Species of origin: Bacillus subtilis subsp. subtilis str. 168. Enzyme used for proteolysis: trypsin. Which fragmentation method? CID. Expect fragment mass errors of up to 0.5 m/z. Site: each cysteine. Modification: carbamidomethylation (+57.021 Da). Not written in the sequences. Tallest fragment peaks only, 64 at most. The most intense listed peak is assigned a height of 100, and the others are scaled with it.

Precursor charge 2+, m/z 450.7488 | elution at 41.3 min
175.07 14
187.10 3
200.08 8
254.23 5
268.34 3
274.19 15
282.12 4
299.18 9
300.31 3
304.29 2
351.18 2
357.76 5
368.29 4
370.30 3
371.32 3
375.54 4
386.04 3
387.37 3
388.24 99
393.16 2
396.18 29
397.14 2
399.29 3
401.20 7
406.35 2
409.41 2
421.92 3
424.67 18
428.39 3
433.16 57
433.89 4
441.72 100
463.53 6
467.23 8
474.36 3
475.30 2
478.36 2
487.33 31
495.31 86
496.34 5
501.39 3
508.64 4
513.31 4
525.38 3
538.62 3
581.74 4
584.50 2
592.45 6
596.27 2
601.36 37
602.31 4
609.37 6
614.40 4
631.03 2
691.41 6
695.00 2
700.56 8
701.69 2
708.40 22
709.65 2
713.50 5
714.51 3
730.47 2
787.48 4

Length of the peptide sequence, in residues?
Residue count: 8.

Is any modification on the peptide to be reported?
None.

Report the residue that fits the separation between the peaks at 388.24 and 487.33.
Taking the difference yields 99.09, in agreement with valine (V), residue mass 99.07.

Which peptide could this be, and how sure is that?
EGLNVNVR
Posterior probability: 0.99
Alternative assignments: none close

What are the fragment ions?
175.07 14 y1+
187.10 3 b2+
200.08 8 ?
254.23 5 ?
268.34 3 ?
274.19 15 y2+
282.12 4 b3-H2O+
299.18 9 ?
300.31 3 ?
304.29 2 ?
351.18 2 ?
357.76 5 ?
368.29 4 ?
370.30 3 ?
371.32 3 ?
375.54 4 ?
386.04 3 ?
387.37 3 ?
388.24 99 y3+
393.16 2 ?
396.18 29 b4-H2O+
397.14 2 ?
399.29 3 ?
401.20 7 ?
406.35 2 ?
409.41 2 ?
421.92 3 ?
424.67 18 ?
428.39 3 ?
433.16 57 ?
433.89 4 ?
441.72 100 precursor-H2O++
463.53 6 ?
467.23 8 ?
474.36 3 ?
475.30 2 ?
478.36 2 ?
487.33 31 y4+
495.31 86 b5-H2O+
496.34 5 ?
501.39 3 ?
508.64 4 ?
513.31 4 b5+
525.38 3 ?
538.62 3 ?
581.74 4 ?
584.50 2 ?
592.45 6 ?
596.27 2 ?
601.36 37 y5+
602.31 4 y5+ isotope
609.37 6 b6-H2O+
614.40 4 ?
631.03 2 ?
691.41 6 ?
695.00 2 ?
700.56 8 ?
701.69 2 ?
708.40 22 b7-H2O+
709.65 2 ?
713.50 5 ?
714.51 3 ?
730.47 2 ?
787.48 4 ?

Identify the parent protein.
Protein-arginine-phosphatase (ywlE, P39155), residues 28 to 35.